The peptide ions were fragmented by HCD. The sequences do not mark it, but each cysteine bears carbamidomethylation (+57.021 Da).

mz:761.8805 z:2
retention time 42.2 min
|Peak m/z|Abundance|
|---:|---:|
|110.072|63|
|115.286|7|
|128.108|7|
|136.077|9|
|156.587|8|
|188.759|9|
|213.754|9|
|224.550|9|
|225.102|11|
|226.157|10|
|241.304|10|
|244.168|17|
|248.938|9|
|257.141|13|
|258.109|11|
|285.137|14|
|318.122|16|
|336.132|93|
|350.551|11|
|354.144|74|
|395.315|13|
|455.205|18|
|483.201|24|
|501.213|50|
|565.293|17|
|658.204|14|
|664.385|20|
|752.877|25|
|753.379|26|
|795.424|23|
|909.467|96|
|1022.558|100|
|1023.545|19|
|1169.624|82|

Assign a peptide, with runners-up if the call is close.
ESHFINMYTRPK, probability 99%

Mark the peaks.
244.168 is y2 | 664.385 is y5 | 795.424 is y6 | 909.467 is y7 | 1022.558 is y8 | 1169.624 is y9 | 354.144 is b3 | 501.213 is b4 | 226.157 is y2-H2O | 336.132 is b3-H2O | 483.201 is b4-H2O | 752.877 is precursor-H2O^2+ | 225.102 is internal SH | 257.141 is internal HF-CO | 285.137 is internal HF | 110.072 is imm H | 136.077 is imm Y | 753.379 is precursor-H2O^2+ isotope

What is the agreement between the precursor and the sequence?
theoretical_mz=761.8772; error=+4.3 ppm.

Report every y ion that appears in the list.
y2, y5, y6, y7, y8 and y9.

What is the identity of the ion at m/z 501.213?
The peak at m/z 501.213 is the ion b4, which here means the first 4 residues (ESHF), charge 1+.